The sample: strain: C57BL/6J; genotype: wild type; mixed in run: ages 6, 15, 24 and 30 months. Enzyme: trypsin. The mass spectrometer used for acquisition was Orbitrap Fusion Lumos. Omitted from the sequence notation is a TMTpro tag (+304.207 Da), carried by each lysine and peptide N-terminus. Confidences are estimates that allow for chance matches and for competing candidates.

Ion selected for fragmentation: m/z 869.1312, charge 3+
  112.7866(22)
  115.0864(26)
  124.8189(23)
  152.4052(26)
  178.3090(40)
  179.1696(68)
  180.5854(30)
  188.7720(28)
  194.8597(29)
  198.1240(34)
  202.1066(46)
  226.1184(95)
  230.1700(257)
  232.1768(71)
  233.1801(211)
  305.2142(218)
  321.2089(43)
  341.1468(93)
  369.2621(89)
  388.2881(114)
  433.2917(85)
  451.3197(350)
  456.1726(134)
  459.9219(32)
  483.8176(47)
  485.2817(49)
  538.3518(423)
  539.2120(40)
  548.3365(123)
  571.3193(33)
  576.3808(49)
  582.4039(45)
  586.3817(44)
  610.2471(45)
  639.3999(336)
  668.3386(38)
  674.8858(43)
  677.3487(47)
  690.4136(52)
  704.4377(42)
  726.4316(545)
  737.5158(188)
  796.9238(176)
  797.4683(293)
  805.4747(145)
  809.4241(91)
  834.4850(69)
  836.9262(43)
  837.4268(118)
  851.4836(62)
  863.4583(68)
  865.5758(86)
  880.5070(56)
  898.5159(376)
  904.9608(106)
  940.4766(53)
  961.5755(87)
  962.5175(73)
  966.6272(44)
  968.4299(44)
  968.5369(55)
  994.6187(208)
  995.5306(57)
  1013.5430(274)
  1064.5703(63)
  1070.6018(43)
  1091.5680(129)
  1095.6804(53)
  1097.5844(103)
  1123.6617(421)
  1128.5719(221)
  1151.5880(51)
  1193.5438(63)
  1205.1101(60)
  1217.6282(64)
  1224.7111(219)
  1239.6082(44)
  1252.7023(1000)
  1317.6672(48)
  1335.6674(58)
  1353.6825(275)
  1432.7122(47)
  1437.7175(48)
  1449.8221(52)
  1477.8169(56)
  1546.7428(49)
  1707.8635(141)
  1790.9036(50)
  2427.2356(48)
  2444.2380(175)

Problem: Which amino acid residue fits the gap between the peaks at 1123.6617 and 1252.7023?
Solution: The step is 129.0406; glutamate (E) has residue mass 129.0426 and matches it.

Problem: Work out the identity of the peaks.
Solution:
451.3197,y1
538.3518,y2
639.3999,y3
726.4316,y4
797.4683,y5
898.5159,y6
1013.5430,y7
1128.5719,y8
1353.6825,y10
677.3487,y10^2
737.5158,b1
369.2621,b1^2
865.5758,b2
433.2917,b2^2
994.6187,b3
1123.6617,b4
1252.7023,b5
1477.8169,b7
796.9238,b8^2
1707.8635,b9
904.9608,b10^2
940.4766,b11^2
880.5070,y6-H2O
995.5306,y7-H2O
1239.6082,y9-NH3
1335.6674,y10-H2O
668.3386,y10-H2O^2
1790.9036,b10-H2O
966.6272,a3
1224.7111,a5
1449.8221,a7
863.4583,p-NH3^3
198.1240,int. PQ-CO
226.1184,int. PQ
341.1468,int. PQD
456.1726,int. PQDD
305.2142,whole tag

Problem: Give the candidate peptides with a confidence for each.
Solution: KQEEEPQDDTASTSK, 99%

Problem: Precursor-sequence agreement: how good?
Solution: The calculated m/z comes out at 869.1306, for an error of +0.7 ppm.

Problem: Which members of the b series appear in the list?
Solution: b1, b2, b3, b4, b5, b7, b8, b9, b10 and b11.